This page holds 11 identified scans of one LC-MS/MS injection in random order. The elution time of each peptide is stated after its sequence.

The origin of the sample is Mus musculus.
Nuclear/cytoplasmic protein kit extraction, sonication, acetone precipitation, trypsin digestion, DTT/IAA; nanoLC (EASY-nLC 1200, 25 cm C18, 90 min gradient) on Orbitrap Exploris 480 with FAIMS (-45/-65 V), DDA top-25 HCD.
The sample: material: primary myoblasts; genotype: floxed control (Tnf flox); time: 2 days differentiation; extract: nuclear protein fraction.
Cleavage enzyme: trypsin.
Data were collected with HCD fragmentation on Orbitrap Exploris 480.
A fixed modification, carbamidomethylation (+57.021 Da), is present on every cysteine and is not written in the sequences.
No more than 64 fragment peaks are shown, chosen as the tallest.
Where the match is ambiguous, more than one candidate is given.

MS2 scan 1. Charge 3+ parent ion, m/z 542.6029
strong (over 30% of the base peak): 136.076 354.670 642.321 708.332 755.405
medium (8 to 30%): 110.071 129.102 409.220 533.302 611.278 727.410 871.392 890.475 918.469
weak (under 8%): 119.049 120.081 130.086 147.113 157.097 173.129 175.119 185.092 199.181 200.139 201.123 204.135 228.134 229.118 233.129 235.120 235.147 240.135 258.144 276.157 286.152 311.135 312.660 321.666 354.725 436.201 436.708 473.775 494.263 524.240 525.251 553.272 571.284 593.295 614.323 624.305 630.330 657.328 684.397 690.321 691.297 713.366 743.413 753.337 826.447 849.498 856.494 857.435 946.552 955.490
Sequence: ERPTSAIYPSDSFR, very strong
Annotation:
120.081	imm F
136.076	imm Y
157.097	PS-CO internal
175.119	y(1)
185.092	PS internal
286.152	b(2)
312.660	b(6)-H2O^2
321.666	b(6)^2
354.670	y(6)^2
409.220	y(3)
436.201	y(7)^2
553.272	b(5)-H2O
571.284	b(5)
611.278	y(5)
614.323	a(6)
624.305	b(6)-H2O
642.321	b(6)
690.321	y(6)-H2O
708.332	y(6)
727.410	a(7)
755.405	b(7)
871.392	y(7)
890.475	a(8)
918.469	b(8)
Eluted at 31.9 min

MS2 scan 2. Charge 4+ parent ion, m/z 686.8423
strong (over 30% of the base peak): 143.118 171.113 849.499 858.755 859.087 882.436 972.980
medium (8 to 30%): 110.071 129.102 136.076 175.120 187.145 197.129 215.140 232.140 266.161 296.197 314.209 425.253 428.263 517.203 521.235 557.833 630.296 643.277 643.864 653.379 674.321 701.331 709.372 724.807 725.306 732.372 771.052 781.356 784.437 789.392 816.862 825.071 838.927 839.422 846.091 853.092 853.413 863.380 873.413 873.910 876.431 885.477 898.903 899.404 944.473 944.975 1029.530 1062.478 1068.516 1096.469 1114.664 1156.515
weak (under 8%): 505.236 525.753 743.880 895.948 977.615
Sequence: VATYDHIGPNVCMGDHKPVFLAFR, very strong
Annotation:
110.071	imm H
136.076	imm Y
143.118	a(2)
171.113	b(2)
175.120	y(1)
197.129	PV internal
266.161	HK internal
425.253	y(7)^2
517.203	TYDH internal
525.753	b(10)-H2O^2
557.833	y(9)^2
643.864	y(11)^2
653.379	y(5)
709.372	y(12)^2
732.372	y(19)^3
789.392	y(13)^2
825.071	y(21)^3
838.927	y(14)^2
839.422	y(14)^2 iso1
849.499	y(7)
858.755	y(22)^3
859.087	y(22)^3 iso1
882.436	y(23)^3
895.948	y(15)^2
944.473	y(16)^2
944.975	y(16)^2 iso1
972.980	y(17)^2
1029.530	y(18)^2
1068.516	b(10)
1114.664	y(9)
Eluted at 61.8 min

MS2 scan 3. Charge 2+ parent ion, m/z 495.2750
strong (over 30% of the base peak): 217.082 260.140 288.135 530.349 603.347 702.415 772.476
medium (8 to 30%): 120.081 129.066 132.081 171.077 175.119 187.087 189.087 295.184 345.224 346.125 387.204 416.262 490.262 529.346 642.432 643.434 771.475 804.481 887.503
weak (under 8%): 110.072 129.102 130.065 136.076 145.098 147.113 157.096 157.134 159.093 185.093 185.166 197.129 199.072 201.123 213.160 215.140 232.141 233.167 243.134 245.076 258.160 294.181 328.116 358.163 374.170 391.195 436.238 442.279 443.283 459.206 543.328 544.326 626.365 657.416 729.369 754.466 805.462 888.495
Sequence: TWVLVTDR, very strong
Annotation:
159.093	imm W
175.119	y(1)
185.166	VL-CO internal
189.087	TD-CO internal
199.072	TD-H2O internal
201.123	VT internal
213.160	VL internal
217.082	TD internal
260.140	a(2)
288.135	b(2)
374.170	y(3)-NH3
387.204	b(3)
391.195	y(3)
436.238	y(7)-NH3^2
490.262	y(4)
603.347	y(5)
702.415	y(6)
888.495	y(7)
Eluted at 48.3 min

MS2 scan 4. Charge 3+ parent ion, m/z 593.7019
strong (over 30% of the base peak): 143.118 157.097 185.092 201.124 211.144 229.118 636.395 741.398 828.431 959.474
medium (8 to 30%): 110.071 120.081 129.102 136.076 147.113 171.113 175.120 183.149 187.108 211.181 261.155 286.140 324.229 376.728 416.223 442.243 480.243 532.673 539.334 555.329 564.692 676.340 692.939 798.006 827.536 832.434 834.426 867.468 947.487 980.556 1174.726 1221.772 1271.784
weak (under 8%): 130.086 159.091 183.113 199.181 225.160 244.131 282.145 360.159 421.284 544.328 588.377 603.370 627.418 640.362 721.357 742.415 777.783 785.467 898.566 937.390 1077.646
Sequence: SPPILPPHLLQVILNK, very strong
Annotation:
110.071	imm H
129.102	y(1)-H2O
130.086	y(1)-NH3
147.113	y(1)
157.097	a(2)
185.092	b(2)
244.131	y(2)-NH3
261.155	y(2)
282.145	b(3)
324.229	PIL internal
421.284	PPIL internal
564.692	y(15)^3
636.395	y(11)^2
692.939	y(12)^2
798.006	y(14)^2
827.536	y(7)
1174.726	y(10)
1271.784	y(11)
Eluted at 86.1 min

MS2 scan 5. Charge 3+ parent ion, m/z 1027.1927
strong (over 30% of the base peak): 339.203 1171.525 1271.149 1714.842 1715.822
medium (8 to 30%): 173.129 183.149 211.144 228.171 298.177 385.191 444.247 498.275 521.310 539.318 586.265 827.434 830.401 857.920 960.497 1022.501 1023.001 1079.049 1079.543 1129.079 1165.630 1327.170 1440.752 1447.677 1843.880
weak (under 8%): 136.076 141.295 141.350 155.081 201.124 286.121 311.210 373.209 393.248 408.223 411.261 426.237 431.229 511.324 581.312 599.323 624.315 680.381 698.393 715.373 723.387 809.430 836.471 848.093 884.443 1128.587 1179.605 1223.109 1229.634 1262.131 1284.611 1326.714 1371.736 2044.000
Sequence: SLPLQPGMVITVEPGIYIPEDDRDAPEK, very strong
Annotation:
136.076	imm Y
155.081	PG internal
173.129	a(2)
183.149	LP-CO internal
201.124	b(2)
211.144	LP internal
286.121	PGM internal
298.177	b(3)
339.203	PLQ internal
373.209	y(3)
385.191	PGMV internal
393.248	b(4)-H2O
411.261	b(4)
426.237	y(4)-H2O
431.229	PGIY internal
444.247	y(4)
498.275	PGMVI internal
511.324	a(5)
521.310	b(5)-H2O
539.318	b(5)
586.265	y(10)^2
599.323	PGMVIT internal
624.315	PLQPGM internal
715.373	y(6)
830.401	y(7)
857.920	y(15)^2
960.497	y(26)^3
1022.501	y(18)^2
1023.001	y(18)^2 iso1
1079.049	y(19)^2
1079.543	y(19)^2 iso1
1128.587	y(20)^2
1171.525	y(10)
1262.131	y(23)-H2O^2
1271.149	y(23)^2
1284.611	y(11)
1447.677	y(12)
1714.842	y(15)
1843.880	y(16)
2044.000	y(18)
Eluted at 82.9 min

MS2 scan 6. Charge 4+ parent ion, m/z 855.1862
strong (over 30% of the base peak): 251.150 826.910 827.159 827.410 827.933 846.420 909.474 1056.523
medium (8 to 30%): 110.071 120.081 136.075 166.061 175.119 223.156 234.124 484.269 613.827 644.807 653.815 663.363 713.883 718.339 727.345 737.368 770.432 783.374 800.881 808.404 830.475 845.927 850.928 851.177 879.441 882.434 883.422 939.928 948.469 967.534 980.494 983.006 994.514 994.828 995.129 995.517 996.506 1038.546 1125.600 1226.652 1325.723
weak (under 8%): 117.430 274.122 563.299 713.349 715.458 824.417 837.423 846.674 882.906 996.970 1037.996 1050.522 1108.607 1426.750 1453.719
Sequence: LHWERPEPSSSFFYDLTVTSAHDQSLVLR, strong
Annotation:
110.071	imm H
120.081	imm F
136.075	imm Y
175.119	y(1)
223.156	a(2)
251.150	b(2)
484.269	y(8)^2
563.299	y(10)^2
613.827	y(11)^2
644.807	b(11)-H2O^2
653.815	b(11)^2
663.363	y(12)^2
713.883	y(13)^2
718.339	b(12)-H2O^2
727.345	b(12)^2
770.432	y(14)^2
800.881	b(13)^2
826.910	y(28)^4
827.159	y(28)^4 iso1
827.410	y(28)^4 iso2
827.933	y(15)^2
830.475	y(7)
850.928	prec-NH3^4
851.177	prec-NH3^4 iso1
909.474	y(16)^2
939.928	b(15)^2
948.469	b(7)
967.534	y(8)
983.006	y(17)^2
1037.996	b(17)-H2O^2
1125.600	y(10)
1226.652	y(11)
1325.723	y(12)
1426.750	y(13)
Likely co-fragmented peptide: LCYVALDFEQEM(ox)ATAASSSSLEK, charge 3, m/z 856.07; its peaks: b(2) 274.122, y(7) 737.368, y(8) 808.404, y(9) 879.441, y(10) 980.494
Eluted at 79.0 min

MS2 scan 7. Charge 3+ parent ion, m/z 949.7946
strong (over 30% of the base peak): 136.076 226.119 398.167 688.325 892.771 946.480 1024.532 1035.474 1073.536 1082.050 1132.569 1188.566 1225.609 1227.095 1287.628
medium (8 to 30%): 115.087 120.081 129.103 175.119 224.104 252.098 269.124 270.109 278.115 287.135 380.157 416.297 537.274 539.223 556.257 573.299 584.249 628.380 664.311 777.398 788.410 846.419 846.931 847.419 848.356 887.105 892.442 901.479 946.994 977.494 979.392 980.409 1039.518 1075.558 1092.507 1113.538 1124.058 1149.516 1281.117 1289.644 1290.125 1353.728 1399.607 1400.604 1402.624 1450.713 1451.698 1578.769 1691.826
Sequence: DGPQWTDGVTVLQYVDGDLCPDKIR, very strong
Annotation:
136.076	imm Y
175.119	y(1)
226.119	PQ internal
252.098	b(3)-H2O
270.109	b(3)
380.157	b(4)-H2O
398.167	b(4)
416.297	y(3)
537.274	y(9)^2
584.249	b(5)
628.380	y(5)
788.410	y(6)
846.419	y(14)^2
892.442	y(23)^3
892.771	y(23)^3 iso1
901.479	y(7)
946.480	y(16)^2
1024.532	y(18)^2
1073.536	y(9)
1082.050	y(19)^2
1124.058	y(20)-NH3^2
1132.569	y(20)^2
1188.566	y(10)
1225.609	y(21)^2
1281.117	y(22)-NH3^2
1287.628	y(11)
1289.644	y(22)^2
1450.713	y(12)
1578.769	y(13)
1691.826	y(14)
Likely co-fragmented peptide: YNLCIIPIGGGTSVSYGLMCPADETR, charge 3, m/z 948.79; its peaks: b(2) 278.115, b(5) 664.311, y(6) 688.325, b(6) 777.398, y(7) 848.356, y(8) 979.392, y(12) 1399.607
Eluted at 85.6 min

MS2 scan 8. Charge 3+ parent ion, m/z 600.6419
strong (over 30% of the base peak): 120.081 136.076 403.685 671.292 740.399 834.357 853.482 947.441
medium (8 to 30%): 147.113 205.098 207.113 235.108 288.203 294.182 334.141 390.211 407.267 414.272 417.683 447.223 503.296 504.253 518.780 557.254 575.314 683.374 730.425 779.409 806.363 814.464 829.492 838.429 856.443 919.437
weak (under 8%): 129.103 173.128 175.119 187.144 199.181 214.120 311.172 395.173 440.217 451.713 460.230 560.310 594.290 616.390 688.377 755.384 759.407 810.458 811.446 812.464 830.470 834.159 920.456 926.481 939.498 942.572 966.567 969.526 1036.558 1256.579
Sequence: MGRPDNYIIGFELFK, very strong
Annotation:
120.081	imm F
129.103	y(1)-H2O
136.076	imm Y
147.113	y(1)
205.098	GF internal
294.182	y(2)
334.141	GFE internal
407.267	y(3)
417.683	b(7)^2
447.223	IGFE internal
557.254	b(5)
671.292	b(6)
683.374	y(5)
740.399	y(6)
806.363	a(7)
834.357	b(7)
853.482	y(7)
947.441	b(8)
966.567	y(8)
Eluted at 81.0 min

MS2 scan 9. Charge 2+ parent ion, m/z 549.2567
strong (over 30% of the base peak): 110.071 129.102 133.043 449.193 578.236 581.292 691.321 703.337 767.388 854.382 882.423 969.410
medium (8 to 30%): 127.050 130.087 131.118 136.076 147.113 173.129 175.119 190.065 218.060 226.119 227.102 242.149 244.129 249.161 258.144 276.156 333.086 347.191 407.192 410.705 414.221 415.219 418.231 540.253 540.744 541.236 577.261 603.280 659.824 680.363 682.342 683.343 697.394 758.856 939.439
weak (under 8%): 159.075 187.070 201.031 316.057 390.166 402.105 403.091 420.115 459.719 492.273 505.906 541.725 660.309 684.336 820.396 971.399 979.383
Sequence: KDYLEGCGR, very strong
Annotation:
133.043	imm C(cam)
136.076	imm Y
175.119	y(1)
226.119	b(2)-H2O
227.102	b(2)-NH3
244.129	b(2)
390.166	b(3)-NH3
407.192	b(3)
449.193	y(4)
540.253	prec-H2O^2
540.744	prec-NH3^2
578.236	y(5)
691.321	y(6)
854.382	y(7)
969.410	y(8)
Likely co-fragmented peptide: CGDSVYAAEK, charge 2, m/z 550.24; its peaks: y(1) 147.113, b(2) 218.060, y(2) 276.156, b(3) 333.086, y(3) 347.191, y(4) 418.231, b(4) 420.115, y(5) 581.292, y(6) 680.363, y(7) 767.388, y(8) 882.423, y(9) 939.439
Eluted at 11.6 min

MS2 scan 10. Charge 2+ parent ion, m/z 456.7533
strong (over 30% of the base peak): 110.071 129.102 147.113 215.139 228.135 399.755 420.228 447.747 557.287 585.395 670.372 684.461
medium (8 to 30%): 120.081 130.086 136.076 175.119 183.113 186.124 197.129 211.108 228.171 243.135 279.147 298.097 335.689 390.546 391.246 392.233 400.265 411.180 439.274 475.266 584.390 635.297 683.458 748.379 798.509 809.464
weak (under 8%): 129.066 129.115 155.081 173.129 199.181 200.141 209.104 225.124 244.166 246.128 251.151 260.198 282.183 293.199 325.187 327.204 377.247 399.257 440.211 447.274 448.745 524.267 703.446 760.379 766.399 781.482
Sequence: EILHCLK, very strong
Annotation:
110.071	imm H
129.102	y(1)-H2O
130.086	y(1)-NH3
147.113	y(1)
215.139	a(2)
225.124	b(2)-H2O
243.135	b(2)
251.151	LH internal
260.198	y(2)
279.147	y(4)^2
298.097	HC internal
335.689	y(5)^2
392.233	y(6)^2
411.180	LHC internal
420.228	y(3)
447.747	prec-H2O^2
475.266	b(4)-H2O
524.267	ILHC internal
557.287	y(4)
635.297	b(5)-H2O
670.372	y(5)
748.379	b(6)-H2O
766.399	b(6)
Eluted at 18.1 min

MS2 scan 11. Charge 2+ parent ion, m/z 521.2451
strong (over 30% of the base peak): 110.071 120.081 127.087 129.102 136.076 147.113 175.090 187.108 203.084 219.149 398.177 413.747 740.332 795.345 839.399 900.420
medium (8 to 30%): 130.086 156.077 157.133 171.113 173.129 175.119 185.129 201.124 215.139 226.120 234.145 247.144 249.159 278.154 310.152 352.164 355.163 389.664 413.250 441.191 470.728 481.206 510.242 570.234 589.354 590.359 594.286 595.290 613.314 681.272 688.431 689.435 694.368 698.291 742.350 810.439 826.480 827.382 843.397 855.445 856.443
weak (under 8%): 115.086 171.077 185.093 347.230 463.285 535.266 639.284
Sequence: AMVTETMMK, very strong
Annotation:
129.102	y(1)-H2O
130.086	y(1)-NH3
147.113	y(1)
175.090	a(2)
203.084	b(2)
278.154	y(2)
510.242	y(4)
639.284	y(5)
740.332	y(6)
839.399	y(7)
Eluted at 28.0 min